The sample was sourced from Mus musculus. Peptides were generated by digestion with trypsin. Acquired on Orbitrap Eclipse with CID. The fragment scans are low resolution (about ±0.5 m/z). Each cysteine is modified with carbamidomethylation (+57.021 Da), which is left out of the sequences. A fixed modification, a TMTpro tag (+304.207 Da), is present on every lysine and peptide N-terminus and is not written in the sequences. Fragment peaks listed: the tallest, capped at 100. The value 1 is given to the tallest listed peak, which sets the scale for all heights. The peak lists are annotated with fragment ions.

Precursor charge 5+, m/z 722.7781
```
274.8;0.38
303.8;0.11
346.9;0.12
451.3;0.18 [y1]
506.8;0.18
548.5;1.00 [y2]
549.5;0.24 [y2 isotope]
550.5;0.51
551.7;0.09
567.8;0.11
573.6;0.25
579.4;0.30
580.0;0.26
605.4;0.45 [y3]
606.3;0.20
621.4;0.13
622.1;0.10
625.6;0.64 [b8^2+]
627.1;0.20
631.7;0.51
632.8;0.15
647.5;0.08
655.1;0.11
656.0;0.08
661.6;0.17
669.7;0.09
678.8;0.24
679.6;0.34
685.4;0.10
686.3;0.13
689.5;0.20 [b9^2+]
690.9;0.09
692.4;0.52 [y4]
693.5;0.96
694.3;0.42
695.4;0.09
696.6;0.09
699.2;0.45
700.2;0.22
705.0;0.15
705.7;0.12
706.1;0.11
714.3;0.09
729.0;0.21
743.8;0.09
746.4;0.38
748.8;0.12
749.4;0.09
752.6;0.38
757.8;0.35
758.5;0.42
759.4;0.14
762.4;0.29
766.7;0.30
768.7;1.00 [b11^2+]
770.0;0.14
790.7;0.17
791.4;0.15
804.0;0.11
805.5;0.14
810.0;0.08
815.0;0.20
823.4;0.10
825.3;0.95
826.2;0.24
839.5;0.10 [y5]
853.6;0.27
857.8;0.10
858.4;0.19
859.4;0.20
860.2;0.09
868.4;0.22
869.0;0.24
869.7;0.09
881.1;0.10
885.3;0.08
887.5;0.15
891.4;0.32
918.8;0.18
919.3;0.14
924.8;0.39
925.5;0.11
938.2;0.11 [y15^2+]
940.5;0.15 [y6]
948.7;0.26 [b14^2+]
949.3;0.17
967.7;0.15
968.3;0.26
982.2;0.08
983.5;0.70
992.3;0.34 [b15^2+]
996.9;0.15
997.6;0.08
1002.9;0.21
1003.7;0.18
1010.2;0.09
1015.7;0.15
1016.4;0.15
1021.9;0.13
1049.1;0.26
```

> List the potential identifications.
#1 YRLPSNVDQSALSCSLSADGMLTFSGPK, 99%

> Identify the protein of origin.
Alpha-crystallin A chain (Cryaa, P24622), residues 141 to 168.

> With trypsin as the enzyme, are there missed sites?
The enzyme failed to cut after R2, giving a count of 1.

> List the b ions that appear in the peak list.
b8, b9, b11, b14 and b15.

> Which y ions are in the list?
y1, y2, y3, y4, y5, y6 and y15.